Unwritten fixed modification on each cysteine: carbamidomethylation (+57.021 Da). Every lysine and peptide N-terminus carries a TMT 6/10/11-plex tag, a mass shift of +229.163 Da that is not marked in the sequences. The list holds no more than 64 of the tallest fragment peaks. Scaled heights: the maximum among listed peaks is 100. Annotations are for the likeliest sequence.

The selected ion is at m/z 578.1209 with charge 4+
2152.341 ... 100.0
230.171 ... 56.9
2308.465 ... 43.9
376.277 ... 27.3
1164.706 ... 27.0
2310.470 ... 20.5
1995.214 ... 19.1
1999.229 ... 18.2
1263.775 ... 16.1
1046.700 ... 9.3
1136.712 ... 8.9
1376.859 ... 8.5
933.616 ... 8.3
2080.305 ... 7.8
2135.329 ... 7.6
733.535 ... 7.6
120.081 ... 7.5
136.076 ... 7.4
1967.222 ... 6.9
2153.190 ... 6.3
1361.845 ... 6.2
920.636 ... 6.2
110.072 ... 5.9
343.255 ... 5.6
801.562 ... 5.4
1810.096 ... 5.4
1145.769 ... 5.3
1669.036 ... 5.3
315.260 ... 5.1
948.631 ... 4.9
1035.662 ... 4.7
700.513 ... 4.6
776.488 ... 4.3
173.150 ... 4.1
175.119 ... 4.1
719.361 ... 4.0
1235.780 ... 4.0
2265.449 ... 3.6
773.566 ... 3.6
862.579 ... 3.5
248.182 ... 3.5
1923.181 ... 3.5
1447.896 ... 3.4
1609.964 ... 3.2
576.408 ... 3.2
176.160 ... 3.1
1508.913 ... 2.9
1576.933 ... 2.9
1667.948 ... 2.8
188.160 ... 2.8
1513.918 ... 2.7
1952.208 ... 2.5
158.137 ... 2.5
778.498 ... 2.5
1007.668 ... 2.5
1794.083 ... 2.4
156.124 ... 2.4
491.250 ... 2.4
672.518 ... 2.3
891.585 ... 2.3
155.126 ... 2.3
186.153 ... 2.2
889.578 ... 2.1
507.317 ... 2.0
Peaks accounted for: 376.28: y1 +K, 733.54: y2 +K, 862.58: y3 +E, 933.62: y4 +A, 1046.70: y5 +L, 1145.77: y6 +V, 1361.85: y8 +SE, 1508.91: y9 +F, 1609.96: y10 +T, 1967.22: y11 +K, 343.26: b1 +I, 700.51: b2 +K, 801.56: b3 +T, 948.63: b4 +F, 1035.66: b5 +S, 1164.71: b6 +E, 1263.78: b7 +V, 1376.86: b8 +L, 1447.90: b9 +A, 1576.93: b10 +E, 315.26: a1, 672.52: a2, 773.57: a3, 920.64: a4, 1007.67: a5, 1136.71: a6, 1235.78: a7, 120.08: immonium F, 230.17: whole tag
Possible sequences:
- IKTFSEVLAEKK, near certain
Modified residues: only the fixed ones
Formula: C96[13C]16H189N19[15N]4O27
Share of listed intensity explained: 45%
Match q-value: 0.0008
Order not shown by the fragments: none

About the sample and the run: Source organism: Homo sapiens. Sample details: strain: iPSC line with NKX2-1 GFP and SFTPC tdTomato reporters; material: iPSC-derived alveolar epithelial type 2 cells; genotype: doxycycline-inducible KRAS G12D in AAVS1; extract: whole proteome; tmt mix: doxycycline vs vehicle. Proteins were cut into peptides with trypsin. Mass spectrometer used: Q Exactive HF-X. The peak lists were processed by MaxQuant, which moves fragments of known charge to their 1+ m/z.